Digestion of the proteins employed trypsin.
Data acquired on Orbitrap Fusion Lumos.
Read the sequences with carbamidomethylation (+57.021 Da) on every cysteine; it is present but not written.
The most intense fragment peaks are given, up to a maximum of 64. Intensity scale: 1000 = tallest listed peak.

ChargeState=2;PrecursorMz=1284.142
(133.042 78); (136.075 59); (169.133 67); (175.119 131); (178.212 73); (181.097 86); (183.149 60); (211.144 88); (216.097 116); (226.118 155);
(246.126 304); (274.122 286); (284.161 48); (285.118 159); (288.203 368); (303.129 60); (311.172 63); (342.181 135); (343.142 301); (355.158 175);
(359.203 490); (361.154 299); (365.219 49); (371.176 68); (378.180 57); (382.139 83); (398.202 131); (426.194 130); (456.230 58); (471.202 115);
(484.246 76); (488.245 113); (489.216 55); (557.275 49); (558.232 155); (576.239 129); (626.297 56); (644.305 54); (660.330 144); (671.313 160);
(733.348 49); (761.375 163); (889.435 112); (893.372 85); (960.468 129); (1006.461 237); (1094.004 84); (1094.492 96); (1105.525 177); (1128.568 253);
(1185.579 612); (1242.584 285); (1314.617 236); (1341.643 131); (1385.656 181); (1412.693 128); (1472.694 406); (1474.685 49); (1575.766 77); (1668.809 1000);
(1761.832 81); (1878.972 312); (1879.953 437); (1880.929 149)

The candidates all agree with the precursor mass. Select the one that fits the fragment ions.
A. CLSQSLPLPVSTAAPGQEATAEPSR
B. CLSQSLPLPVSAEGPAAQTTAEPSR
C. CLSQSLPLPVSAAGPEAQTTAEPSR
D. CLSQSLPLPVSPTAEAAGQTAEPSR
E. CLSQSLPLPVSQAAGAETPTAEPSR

Choose B, CLSQSLPLPVSAEGPAAQTTAEPSR. Matches (b and y ions) = 12 for A, 18 for B, 16 for C, 12 for D and 12 for E.

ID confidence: 0.99
Peak annotations: y1 at 175.119 | y3 at 359.203 | y4 at 488.245 | y6 at 660.330 | y7 at 761.375 | y8 at 889.435 | y9 at 960.468 | y11 at 1128.568 | y12 at 1185.579 | y13 at 1314.617 | y14 at 1385.656 | y15 at 1472.694 | y17 at 1668.809 | y19 at 1878.972 | b2 at 274.122 | b3 at 361.154 | b4 at 489.216 | b5 at 576.239 | y3-NH3 at 342.181 | b3-H2O at 343.142 | b4-H2O at 471.202 | b5-H2O at 558.232 | b6-H2O at 671.313 | a1 at 133.042 | a2 at 246.126 | internal LP-CO at 183.149 | internal LP at 211.144 | internal SQ at 216.097 | internal GPA at 226.118 | internal PVS at 284.161 | internal SQS-H2O at 285.118 | internal SQS at 303.129 | internal AEGP at 355.158